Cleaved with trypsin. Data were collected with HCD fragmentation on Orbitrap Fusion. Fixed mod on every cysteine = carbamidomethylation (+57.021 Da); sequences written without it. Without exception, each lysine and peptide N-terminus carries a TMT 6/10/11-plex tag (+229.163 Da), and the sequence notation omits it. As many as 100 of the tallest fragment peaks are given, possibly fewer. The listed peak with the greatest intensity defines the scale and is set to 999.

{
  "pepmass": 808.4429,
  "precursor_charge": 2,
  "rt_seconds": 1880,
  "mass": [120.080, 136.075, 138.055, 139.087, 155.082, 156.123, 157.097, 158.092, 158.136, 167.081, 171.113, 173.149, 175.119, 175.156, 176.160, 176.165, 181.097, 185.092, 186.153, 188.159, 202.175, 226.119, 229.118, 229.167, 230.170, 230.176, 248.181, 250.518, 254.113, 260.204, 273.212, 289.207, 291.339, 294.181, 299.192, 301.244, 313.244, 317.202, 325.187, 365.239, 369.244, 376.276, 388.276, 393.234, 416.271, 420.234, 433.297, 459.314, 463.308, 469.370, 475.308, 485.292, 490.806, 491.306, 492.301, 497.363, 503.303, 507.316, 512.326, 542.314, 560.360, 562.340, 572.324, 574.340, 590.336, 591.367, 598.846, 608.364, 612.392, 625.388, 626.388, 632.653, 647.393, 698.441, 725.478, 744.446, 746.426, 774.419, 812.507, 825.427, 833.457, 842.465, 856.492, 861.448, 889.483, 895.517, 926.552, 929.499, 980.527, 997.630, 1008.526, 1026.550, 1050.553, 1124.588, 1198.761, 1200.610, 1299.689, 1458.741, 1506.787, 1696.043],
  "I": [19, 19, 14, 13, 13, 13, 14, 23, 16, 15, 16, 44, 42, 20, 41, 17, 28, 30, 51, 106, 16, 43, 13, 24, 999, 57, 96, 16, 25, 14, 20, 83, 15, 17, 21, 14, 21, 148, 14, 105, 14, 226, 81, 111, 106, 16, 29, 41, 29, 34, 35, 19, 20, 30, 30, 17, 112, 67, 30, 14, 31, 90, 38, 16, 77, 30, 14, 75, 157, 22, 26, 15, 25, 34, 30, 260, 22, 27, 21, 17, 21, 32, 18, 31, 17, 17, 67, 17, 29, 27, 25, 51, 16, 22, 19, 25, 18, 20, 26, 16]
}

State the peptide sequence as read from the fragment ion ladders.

Precursor: m/z 808.4429; charge: 2+; neutral mass: 1614.871 Da.

y ladder as read from the C-terminus, with water plus a proton (19.018) as the base:
y1 376.276: +357.258 = K(+229.16)
y2 507.316: +131.040 = M
y3 608.364: +101.048 = T
y5 842.465: +234.101 = a gap, perhaps A + Y, or F + S, or H + P
y6 929.499: +87.034 = S
y7 1026.550: +97.051 = P
y9 1200.610: +174.060 = perhaps S + S
y10 1299.689: +99.079 = V
From the end of the y ladder to the whole peptide (MH+): 316.19 = S with the terminal +229.16

b ions in order from the N-terminus, measured from a proton (1.007):
b1 317.202: +316.195 = S with the terminal +229.16
b2 416.271: +99.069 = V
b3 503.303: +87.032 = S
b4 590.336: +87.033 = S
b6 774.419: +184.083 = a gap, perhaps P + S
b7 861.448: +87.029 = S
b8 1008.526: +147.078 = F
The gap from the last b ion to the whole peptide (MH+, less water) is 589.34, which corresponds to a gap, left open

We match the spectrum to SVSSPSSFTMK, calculated mass 1614.869 Da.

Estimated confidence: near certain, 99%
Explained peaks:
120.080 → F immonium
230.170 → intact tag
289.207 → a1
317.202 → b1
376.276 → y1
388.276 → a2
416.271 → b2
475.308 → a3
485.292 → b3-H2O
503.303 → b3
507.316 → y2
562.340 → a4
572.324 → b4-H2O
590.336 → b4
608.364 → y3
746.426 → a6
774.419 → b6
833.457 → a7
842.465 → y5
861.448 → b7
929.499 → y6
980.527 → a8
1008.526 → b8
1026.550 → y7
1200.610 → y9
1299.689 → y10